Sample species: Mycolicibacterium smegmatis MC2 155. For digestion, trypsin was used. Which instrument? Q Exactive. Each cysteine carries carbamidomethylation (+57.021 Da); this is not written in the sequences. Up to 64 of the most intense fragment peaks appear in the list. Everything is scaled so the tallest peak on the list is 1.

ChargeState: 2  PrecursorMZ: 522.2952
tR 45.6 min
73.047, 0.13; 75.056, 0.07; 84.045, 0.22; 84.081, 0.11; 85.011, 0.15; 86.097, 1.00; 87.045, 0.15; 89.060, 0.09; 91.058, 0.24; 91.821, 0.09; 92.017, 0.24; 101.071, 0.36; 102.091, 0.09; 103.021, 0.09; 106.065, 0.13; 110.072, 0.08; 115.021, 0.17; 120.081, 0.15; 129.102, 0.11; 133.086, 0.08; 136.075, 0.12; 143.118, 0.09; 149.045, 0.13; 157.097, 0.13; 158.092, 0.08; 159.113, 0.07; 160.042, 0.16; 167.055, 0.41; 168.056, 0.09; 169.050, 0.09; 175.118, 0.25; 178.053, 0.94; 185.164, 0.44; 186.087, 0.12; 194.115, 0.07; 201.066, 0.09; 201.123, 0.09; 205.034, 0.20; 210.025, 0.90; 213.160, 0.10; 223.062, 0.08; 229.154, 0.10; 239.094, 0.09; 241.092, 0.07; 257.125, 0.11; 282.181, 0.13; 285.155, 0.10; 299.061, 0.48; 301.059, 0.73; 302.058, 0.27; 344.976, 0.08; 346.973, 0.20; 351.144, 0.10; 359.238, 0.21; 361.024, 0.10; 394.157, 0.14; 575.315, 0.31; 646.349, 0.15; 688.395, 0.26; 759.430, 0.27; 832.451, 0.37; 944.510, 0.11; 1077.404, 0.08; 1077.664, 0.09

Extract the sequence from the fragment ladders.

The neutral mass of the precursor (m/z 522.2952, 2+) is 1042.576 Da.

y series from the C-terminal end, starting value H2O + H+ (19.018):
y1 175.118: +156.100 = R
y3 359.238: +184.120 = a gap consistent with A + L/I
y5 575.315: +216.077 = a gap consistent with D + T, or E + S
y6 688.395: +113.080 = L/I
y7 759.430: +71.035 = A
y9 944.510: +185.080 = a gap consistent with A + N, or G + Q
From the last y ion up to MH+: 99.07 = V

The b ions, taken from the N-terminus, build up from a proton (1.007):
b(n) 157.097: +156.090 = a gap consistent with R, or G + V
b(n) 285.155: +128.058 = Q

The complement of y 944.510 lies 57.02 from b 157.097: G

What the steps support is VGQAL<216.077><184.120>R; they leave the rest open. I and L are not distinguished.

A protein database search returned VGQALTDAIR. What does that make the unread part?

216.077 Da is TD, whose residues add up to 216.075.
184.120 Da is AI, whose residues add up to 184.121.
Total: 1042.577 Da calculated, 1042.576 Da from the precursor.

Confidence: 0.99
Identified fragments: 84.045 -> Imm-Q-NH3, 86.097 -> Imm-L/I, 101.071 -> Imm-Q, 129.102 -> a2, 157.097 -> b2, 158.092 -> y1-NH3, 175.118 -> y1, 257.125 -> int. GQA, 285.155 -> b3, 359.238 -> y3, 575.315 -> y5, 688.395 -> y6, 759.430 -> y7, 944.510 -> y9